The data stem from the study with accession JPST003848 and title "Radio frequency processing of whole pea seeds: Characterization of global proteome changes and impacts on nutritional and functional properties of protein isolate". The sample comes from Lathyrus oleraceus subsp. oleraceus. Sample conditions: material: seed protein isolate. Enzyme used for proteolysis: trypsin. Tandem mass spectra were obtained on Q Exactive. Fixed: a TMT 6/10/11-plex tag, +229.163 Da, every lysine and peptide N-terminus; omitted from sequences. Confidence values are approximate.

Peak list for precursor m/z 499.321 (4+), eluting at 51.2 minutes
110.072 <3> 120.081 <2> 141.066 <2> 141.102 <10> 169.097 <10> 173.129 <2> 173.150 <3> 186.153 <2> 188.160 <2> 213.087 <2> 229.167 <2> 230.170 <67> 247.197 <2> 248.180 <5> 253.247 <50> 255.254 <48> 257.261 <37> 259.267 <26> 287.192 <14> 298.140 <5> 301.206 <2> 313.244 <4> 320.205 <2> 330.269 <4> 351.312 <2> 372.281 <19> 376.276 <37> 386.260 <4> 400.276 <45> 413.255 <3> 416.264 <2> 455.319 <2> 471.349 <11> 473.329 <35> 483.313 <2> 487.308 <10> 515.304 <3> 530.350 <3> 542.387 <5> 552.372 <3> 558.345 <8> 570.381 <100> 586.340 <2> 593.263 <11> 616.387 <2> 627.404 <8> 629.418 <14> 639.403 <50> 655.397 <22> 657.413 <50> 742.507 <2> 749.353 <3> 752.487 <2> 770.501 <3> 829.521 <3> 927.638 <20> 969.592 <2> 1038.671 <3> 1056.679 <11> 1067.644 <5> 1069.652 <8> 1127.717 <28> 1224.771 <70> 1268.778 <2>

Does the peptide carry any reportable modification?
The answer is no.

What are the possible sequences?
GIVASLPAEKPPK [almost certain]

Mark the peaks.
* 141.10 = int(PA-CO)
* 169.10 = int(PA)
* 230.17 = cleaved tag
* 287.19 = b1
* 298.14 = int(PAE)
* 372.28 = a2
* 376.28 = y1
* 400.28 = b2
* 455.32 = y2-H2O
* 471.35 = a3
* 473.33 = y2
* 487.31 = int(EK)
* 542.39 = a4
* 552.37 = b4-H2O
* 558.35 = int(AEK)
* 570.38 = b4
* 629.42 = a5
* 639.40 = b5-H2O
* 655.40 = int(PAEK)
* 657.41 = b5
* 742.51 = a6
* 752.49 = b6-H2O
* 770.50 = b6
* 927.64 = y4
* 1038.67 = y5-H2O
* 1056.68 = y5
* 1127.72 = y6
* 1224.77 = y7

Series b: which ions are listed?
b1, b2, b4, b5 and b6.